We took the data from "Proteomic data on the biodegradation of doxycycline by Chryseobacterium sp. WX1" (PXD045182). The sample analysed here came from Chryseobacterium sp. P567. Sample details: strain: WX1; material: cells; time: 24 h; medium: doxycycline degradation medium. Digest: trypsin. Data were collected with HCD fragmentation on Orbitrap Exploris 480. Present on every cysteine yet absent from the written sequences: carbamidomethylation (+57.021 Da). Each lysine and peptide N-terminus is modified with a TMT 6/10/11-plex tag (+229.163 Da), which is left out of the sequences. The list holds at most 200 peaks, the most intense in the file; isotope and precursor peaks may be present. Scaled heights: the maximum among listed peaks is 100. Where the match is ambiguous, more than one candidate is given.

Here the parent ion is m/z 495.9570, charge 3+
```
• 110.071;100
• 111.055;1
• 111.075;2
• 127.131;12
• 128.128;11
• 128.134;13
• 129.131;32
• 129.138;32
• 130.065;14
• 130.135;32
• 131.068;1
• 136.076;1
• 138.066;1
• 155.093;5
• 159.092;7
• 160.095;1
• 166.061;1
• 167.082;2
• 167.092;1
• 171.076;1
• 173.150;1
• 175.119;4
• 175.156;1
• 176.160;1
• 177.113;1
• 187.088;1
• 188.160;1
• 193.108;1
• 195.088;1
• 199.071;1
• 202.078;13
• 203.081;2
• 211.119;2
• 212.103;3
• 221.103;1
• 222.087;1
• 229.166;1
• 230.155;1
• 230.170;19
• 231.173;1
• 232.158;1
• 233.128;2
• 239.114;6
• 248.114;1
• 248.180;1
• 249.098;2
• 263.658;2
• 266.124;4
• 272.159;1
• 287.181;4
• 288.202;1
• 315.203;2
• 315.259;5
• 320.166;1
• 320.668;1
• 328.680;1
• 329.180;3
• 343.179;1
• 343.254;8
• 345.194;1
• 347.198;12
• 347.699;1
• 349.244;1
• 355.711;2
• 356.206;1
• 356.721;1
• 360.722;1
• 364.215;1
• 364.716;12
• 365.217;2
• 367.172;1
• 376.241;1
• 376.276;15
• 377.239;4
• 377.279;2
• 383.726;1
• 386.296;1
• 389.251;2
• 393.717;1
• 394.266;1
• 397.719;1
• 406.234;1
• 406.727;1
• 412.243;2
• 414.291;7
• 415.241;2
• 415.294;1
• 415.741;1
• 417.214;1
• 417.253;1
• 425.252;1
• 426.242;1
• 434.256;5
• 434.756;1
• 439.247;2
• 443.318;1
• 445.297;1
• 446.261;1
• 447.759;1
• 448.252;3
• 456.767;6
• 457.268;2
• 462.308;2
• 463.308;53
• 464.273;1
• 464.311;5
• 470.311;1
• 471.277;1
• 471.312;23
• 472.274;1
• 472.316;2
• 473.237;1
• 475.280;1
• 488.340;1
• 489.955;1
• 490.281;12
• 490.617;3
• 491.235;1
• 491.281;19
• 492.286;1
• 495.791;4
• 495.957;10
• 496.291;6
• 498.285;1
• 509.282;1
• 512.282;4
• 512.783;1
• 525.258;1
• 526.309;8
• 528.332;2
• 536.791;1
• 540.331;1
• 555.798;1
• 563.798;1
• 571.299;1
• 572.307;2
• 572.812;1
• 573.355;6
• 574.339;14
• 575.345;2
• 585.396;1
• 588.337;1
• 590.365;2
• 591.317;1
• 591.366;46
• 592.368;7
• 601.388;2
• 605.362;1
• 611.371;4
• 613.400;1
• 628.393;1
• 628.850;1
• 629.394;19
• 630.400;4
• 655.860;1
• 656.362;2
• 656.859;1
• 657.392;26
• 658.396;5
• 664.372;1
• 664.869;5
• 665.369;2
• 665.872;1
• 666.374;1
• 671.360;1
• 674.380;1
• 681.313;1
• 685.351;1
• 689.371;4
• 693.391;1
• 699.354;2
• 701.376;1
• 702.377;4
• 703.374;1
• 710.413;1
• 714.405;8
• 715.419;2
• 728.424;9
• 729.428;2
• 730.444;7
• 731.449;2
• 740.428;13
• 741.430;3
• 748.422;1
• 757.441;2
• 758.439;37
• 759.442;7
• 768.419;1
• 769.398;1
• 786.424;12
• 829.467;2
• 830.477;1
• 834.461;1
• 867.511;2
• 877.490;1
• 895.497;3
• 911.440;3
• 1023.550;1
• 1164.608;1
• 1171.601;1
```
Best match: IAGWTHQSK
Reliability: 99%
Modified residues: only the fixed ones | Precursor error: -0.9 ppm | Cleavages seen: 8 of 8 | Order not fixed by the main ion series: none
Fragment ions: 110.071 = Imm-H, 111.075 = Imm-H 13C, 127.131 = reporter, 128.128 = reporter, 128.134 = reporter, 129.131 = reporter, 129.138 = reporter, 130.135 = reporter, 159.092 = Imm-W, 160.095 = Imm-W 13C, 211.119 = internal TH-CO, 221.103 = internal TH-H2O, 230.170 = tag ion, 231.173 = tag ion 13C, 232.158 = y2 2+, 239.114 = internal TH, 266.124 = internal HQ, 287.181 = y3-H2O 2+, 315.259 = a1, 343.254 = b1, 355.711 = y4-H2O 2+, 356.206 = y4-NH3 2+, 364.716 = y4 2+, 365.217 = y4 2+ 13C, 367.172 = internal THQ, 376.276 = y1, 377.279 = y1 13C, 386.296 = a2, 406.234 = y5-H2O 2+, 406.727 = y5-NH3 2+, 414.291 = b2, 415.241 = y5 2+, 415.294 = b2 13C, 415.741 = y5 2+ 13C, 439.247 = b6-H2O 2+, 443.318 = a3, 445.297 = y2-H2O, 448.252 = b6 2+, 463.308 = y2, 464.311 = y2 13C, 471.312 = b3, 472.316 = b3 13C, 489.955 = p-H2O 3+, 490.281 = p-NH3 3+, 490.617 = p-NH3 3+ 13C, 495.957 = p 3+, 496.291 = p 3+ 13C, 512.282 = b7 2+, 512.783 = b7 2+ 13C, 536.791 = y7 2+, 555.798 = b8 2+, 563.798 = y8-NH3 2+, 572.307 = y8 2+, 572.812 = y8 2+ 13C, 573.355 = y3-H2O, 574.339 = y3-NH3, 575.345 = y3-NH3 13C, 591.366 = y3, 592.368 = y3 13C, 629.394 = a4, 630.400 = a4 13C, 657.392 = b4, 658.396 = b4 13C, 710.413 = y4-H2O, 728.424 = y4, 729.428 = y4 13C, 730.444 = a5, 731.449 = a5 13C, 740.428 = b5-H2O, 741.430 = b5-H2O 13C, 758.439 = b5, 759.442 = b5 13C, 829.467 = y5, 830.477 = y5 13C, 877.490 = b6-H2O, 895.497 = b6, 1023.550 = b7